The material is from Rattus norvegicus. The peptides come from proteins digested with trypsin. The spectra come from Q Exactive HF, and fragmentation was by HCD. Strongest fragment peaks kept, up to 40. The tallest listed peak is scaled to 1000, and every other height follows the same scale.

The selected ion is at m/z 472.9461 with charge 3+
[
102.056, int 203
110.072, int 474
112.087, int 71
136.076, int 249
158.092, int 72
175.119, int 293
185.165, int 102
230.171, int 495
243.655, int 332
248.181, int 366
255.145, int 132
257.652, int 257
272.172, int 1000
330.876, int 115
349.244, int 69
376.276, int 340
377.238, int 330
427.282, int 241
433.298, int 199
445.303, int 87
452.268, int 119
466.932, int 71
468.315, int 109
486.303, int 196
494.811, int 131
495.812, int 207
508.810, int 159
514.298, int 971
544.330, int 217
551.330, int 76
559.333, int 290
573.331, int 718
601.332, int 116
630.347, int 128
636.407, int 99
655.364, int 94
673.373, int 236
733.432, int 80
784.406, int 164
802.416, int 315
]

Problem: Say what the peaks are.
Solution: 102.06 [immonium E] | 112.09 [immonium R-17] | 136.08 [immonium Y] | 158.09 [y1-17] | 175.12 [y1] | 230.17 [whole tag] | 255.15 [y2-17] | 257.65 [y4(2+)] | 272.17 [y2] | 452.27 [b6(2+)] | 468.32 [b2-17] | 508.81 [b7(2+)] | 514.30 [y4] | 573.33 [b8(2+)] | 601.33 [y5] | 636.41 [b4-17]

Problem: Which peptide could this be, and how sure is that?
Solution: [+229.1629]-VRPAYSLEPR (confident, 99%)

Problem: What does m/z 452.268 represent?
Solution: The signal at m/z 452.268 corresponds to b6(2+), namely the first 6 residues (VRPAYS), charge 2+.

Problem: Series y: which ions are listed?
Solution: y1, y2, y4 and y5.